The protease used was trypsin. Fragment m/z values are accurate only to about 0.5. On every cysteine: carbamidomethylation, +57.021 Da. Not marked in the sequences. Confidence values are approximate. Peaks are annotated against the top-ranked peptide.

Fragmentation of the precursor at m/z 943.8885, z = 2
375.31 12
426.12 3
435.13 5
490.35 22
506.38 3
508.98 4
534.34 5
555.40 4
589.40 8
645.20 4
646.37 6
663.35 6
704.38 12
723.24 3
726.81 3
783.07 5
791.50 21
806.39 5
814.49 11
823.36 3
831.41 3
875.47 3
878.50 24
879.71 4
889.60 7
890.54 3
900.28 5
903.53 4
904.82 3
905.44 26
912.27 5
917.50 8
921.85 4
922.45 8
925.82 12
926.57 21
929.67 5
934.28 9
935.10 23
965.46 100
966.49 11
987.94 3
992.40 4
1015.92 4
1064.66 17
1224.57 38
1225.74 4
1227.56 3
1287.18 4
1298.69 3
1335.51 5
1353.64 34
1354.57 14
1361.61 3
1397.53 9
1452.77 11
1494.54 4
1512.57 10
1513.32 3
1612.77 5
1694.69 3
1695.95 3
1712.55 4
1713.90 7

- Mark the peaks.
  375.31 = y3, 490.35 = y4, 589.40 = y5, 704.38 = y6, 791.50 = y7, 878.50 = y8, 965.46 = y9, 1064.66 = y10, 1224.57 = y11, 1353.64 = y12, 1452.77 = y13, 726.81 = y13^2+, 1612.77 = y14, 435.13 = b3, 534.34 = b4, 663.35 = b5, 823.36 = b6, 922.45 = b7, 1397.53 = b12, 1512.57 = b13, 645.20 = b5-18, 646.37 = b5-17, 806.39 = b6-17, 905.44 = b7-17, 992.40 = b8-17, 1494.54 = b13-18, 1694.69 = b15-18, 506.38 = a4, 935.10 = precursor-18^2+, 966.49 = y9 isotope, 1225.74 = y11 isotope, 1354.57 = y12 isotope

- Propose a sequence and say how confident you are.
  CNCVECVSSSDVDSLR, probability 0.99

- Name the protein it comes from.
  Short transient receptor potential channel 4 (Trpc4, Q9QUQ5, Mus musculus), residues 176 to 191; the same sequence is also encoded elsewhere (other genes: 1).